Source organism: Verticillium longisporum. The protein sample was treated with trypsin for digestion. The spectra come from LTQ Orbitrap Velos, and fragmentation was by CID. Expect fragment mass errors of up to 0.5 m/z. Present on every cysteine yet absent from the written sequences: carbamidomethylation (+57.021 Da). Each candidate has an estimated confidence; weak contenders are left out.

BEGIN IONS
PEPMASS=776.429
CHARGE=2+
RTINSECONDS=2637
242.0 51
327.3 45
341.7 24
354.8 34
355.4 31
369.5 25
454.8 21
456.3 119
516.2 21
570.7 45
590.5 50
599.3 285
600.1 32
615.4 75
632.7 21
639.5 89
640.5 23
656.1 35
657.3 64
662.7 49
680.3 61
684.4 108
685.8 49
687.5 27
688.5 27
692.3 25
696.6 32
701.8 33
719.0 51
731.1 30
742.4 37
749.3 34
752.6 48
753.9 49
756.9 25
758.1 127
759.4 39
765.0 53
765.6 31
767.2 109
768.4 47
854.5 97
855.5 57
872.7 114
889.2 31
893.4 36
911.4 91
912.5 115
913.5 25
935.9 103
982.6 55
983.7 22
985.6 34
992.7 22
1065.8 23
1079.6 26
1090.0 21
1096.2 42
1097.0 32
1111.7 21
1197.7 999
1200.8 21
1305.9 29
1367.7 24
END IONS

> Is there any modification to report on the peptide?
None to report.

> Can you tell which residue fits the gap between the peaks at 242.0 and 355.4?
Peak-to-peak difference 113.4; matches leucine or isoleucine (L/I), residue mass 113.1.

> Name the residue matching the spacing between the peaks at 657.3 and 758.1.
The interval measures 100.8 and matches threonine (T), residue mass 101.0.

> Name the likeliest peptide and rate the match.
1. IAGLPDINTSNPALR, near certain

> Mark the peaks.
b3 242.0
a4 327.3
b4 355.4
y4 456.3
y11^2+ 599.3
y6-18 639.5
y6 657.3
b7 680.3
y13^2+ 684.4
y7 758.1
precursor-18^2+ 767.2
y8-18 854.5
y8 872.7
b10 982.6
b10 M+1 983.7
y9 985.6
b11-17 1079.6
y11 1197.7
y13 1367.7